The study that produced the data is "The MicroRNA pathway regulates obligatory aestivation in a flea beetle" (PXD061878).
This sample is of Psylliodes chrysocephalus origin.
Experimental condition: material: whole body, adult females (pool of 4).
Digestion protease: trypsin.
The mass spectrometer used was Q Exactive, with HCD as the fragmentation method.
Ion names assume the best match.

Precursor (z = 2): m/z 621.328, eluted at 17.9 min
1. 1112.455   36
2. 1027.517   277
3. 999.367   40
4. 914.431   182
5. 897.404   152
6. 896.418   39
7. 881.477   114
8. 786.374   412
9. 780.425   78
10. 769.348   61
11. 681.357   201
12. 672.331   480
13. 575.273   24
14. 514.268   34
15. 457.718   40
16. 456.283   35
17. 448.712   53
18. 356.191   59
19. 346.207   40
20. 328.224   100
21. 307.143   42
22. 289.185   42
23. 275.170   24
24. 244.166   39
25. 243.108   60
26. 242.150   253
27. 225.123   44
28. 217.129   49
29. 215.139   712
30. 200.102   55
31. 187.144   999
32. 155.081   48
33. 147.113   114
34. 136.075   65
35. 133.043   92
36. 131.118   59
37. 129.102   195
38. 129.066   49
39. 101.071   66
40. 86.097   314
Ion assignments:
- Imm-L/I, 86.097
- Imm-Q, 101.071
- y1-H2O, 129.102
- y1, 147.113
- a2, 187.144
- int AQ, 200.102
- b2, 215.139
- int IQ, 242.150
- int QN, 243.108
- y2, 275.170
- b3, 328.224
- y3, 346.207
- int IQN, 356.191
- y8-H2O++, 448.712
- b4, 456.283
- y8++, 457.718
- y9++, 514.268
- y5, 575.273
- y6, 672.331
- y7-NH3, 769.348
- y7, 786.374
- y8-H2O, 896.418
- y8-NH3, 897.404
- y8, 914.431
- y9, 1027.517
Best candidate: TIIQNPNDAQK (99%)
Matched intensity: 83%; Cleavages seen: 8 of 10